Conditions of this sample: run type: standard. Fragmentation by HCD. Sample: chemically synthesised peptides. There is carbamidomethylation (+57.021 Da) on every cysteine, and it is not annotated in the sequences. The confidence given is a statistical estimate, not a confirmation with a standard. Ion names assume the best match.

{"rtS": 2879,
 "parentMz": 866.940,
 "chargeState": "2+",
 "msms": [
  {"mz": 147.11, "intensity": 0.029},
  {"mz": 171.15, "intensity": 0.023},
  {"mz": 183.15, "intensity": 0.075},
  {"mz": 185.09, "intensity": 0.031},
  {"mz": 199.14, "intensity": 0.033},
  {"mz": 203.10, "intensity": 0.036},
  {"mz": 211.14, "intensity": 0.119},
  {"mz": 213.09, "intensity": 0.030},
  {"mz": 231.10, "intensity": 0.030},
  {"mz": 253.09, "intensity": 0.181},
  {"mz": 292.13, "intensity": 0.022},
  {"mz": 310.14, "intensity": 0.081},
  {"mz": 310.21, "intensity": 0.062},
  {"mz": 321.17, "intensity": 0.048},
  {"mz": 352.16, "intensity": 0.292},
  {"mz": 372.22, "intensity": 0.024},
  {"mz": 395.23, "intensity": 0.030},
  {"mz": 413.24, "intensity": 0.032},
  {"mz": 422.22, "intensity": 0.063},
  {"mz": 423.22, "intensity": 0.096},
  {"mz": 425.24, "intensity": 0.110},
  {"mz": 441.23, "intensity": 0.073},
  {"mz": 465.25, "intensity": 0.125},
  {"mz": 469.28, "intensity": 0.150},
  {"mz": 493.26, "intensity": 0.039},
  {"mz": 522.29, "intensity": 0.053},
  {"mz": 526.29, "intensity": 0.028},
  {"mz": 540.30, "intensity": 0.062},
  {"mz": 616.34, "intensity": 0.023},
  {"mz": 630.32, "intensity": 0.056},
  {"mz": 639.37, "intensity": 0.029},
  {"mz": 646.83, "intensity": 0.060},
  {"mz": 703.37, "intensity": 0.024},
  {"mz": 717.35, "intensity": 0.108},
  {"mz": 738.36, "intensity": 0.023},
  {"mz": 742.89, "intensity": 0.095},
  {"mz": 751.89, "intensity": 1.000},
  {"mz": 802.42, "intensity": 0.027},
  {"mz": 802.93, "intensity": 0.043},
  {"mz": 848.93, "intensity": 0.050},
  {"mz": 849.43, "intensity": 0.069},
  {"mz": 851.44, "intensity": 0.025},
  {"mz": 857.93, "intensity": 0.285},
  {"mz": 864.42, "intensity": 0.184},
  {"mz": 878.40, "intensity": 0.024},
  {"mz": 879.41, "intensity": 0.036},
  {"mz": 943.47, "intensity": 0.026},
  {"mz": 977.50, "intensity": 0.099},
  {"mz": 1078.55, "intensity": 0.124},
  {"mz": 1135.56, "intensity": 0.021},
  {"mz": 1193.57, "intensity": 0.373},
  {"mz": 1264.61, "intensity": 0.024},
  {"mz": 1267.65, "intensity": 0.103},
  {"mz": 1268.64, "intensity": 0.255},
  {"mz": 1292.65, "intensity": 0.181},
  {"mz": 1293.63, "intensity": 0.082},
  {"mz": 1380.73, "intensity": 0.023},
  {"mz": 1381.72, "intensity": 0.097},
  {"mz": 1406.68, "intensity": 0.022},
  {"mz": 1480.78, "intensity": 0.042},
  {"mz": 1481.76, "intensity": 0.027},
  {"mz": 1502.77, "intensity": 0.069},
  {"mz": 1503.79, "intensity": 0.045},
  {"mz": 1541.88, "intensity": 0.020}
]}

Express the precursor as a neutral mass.
1731.865 Da, which is the difference m/z − 1.00728 multiplied by 2.

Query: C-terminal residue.
The residue is lysine (K).

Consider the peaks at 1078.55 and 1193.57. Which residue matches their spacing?
The two peaks differ by 115.02; this matches aspartate (D), residue mass 115.03.

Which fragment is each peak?
147.11 y1 | 183.15 PL-CO internal | 203.10 a2 | 211.14 PL internal | 213.09 b2-H2O | 231.10 b2 | 310.14 b3-H2O | 310.21 PLV internal | 321.17 y3 | 413.24 a4 | 422.22 y4 | 423.22 b4-H2O | 425.24 PLVD internal | 441.23 b4 | 493.26 y5 | 522.29 b5-H2O | 526.29 PLVDT internal | 540.30 b5 | 630.32 y6 | 639.37 PLVDTL internal | 646.83 y12++ | 703.37 y13++ | 717.35 y7 | 738.36 b7-H2O | 742.89 y14-H2O++ | 751.89 y14++ | 802.42 y15++ | 851.44 b8-H2O | 857.93 precursor-H2O++ | 864.42 y8 | 977.50 y9 | 1078.55 y10 | 1193.57 y11 | 1292.65 y12 | 1293.63 b12-H2O | 1502.77 y14

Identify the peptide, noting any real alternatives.
ETPLVDTLFSHATSSK
Certainty: 0.99
Apparently also in the isolation window: DHVLPIDYYFPPQK [z=2] - 253.09 b2 | 352.16 b3 | 372.22 y3 | 465.25 b4 | 469.28 y4 | 616.34 y5